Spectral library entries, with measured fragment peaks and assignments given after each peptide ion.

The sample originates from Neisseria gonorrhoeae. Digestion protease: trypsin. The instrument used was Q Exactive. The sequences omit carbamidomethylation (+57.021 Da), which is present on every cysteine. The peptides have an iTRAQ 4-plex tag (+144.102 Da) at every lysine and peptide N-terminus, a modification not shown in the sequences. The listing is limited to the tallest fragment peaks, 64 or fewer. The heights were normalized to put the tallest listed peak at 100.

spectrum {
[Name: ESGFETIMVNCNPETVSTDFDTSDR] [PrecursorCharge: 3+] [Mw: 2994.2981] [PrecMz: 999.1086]
mass	rel. int. %	label
120.08	3	imm(F)
145.11	3	cleaved tag
175.12	21	y1
199.11	6	internal PE-CO
203.12	4
227.10	11	internal PE
227.21	5
231.22	7
233.22	7
246.16	3	a1
274.15	8	b1
275.08	13	internal NC
307.09	3
310.14	20	internal PET-H2O
328.15	11	internal PET
345.16	4	internal MVN
361.18	4	b2
377.18	5	y3
389.13	5	internal NCN
409.21	3
418.21	10	b3
461.20	3	y4-NH3
478.23	45	y4
537.28	16	a4
565.27	27	b4
593.25	9	y5
666.32	5	a5
694.32	57	b5
735.33	4	y13^2+
740.32	45	y6
743.04	3
743.19	4
751.34	16
767.37	4	a6
777.35	90	b6-H2O
795.36	84	b6
855.35	19	y7
864.42	12
868.37	3
880.45	11	a7
890.44	59	b7-H2O
908.45	79	b7
956.40	24	y8
1007.40	3
1021.48	3	b8-H2O
1025.42	11	y9-H2O
1039.49	65	b8
1043.43	100	y9
1138.56	30	b9
1142.50	34	y10
1243.55	41	y11
1252.59	5	b10
1354.58	5	y12-H2O
1372.60	11	y12
1408.70	4
1412.63	11	b11
1451.64	7	y13-H2O
1469.64	75	y13
1526.69	7	b12
1527.66	5
1583.67	10	y14
1857.78	4
1997.00	8
1999.95	12
}
Certainty: very high